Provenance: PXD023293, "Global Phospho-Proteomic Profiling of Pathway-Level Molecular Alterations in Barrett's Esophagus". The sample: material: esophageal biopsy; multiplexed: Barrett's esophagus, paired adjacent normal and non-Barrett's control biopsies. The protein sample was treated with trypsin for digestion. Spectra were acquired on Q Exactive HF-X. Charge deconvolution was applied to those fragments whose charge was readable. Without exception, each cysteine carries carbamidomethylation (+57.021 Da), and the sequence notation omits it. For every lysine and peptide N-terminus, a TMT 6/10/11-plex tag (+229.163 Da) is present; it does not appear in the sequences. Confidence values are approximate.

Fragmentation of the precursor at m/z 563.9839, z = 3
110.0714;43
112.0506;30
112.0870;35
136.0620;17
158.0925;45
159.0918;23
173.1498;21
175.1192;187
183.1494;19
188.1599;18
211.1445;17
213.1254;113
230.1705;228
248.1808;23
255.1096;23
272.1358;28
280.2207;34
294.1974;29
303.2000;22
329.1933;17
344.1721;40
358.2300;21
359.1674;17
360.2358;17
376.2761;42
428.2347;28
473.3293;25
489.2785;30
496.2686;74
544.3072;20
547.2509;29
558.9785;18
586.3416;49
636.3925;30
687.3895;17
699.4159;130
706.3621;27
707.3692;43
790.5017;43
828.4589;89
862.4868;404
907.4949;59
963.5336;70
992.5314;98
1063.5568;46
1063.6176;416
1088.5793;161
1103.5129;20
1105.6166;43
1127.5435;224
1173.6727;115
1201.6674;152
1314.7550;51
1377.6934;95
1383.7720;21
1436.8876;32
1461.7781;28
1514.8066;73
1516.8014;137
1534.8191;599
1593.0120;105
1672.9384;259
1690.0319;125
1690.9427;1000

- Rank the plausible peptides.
  KCDEPILSNR
Probability: 99%
Not ruled out: n/a

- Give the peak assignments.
  862.49 b3, 230.17 tag ion, 175.12 y1, 1088.58 b5, 1201.67 b6, 699.42 y6, 1173.67 a6, 828.46 y7, 496.27 b4^2+, 1314.76 b7, 158.09 y1-NH3, 112.09 Imm-R-NH3, 489.28 y4, 272.14 y2-NH3, 1383.77 b8-H2O, 1103.51 y9, 359.17 y3-NH3

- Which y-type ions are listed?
  y1, y4, y6, y7 and y9.

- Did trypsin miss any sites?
  Yes: after K1 (1 in all).

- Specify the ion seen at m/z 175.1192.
  The m/z 175.1192 peak is y1, meaning the last residue (R), charge 1+.

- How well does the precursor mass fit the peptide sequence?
  Computed m/z 563.9835, giving +0.8 ppm error.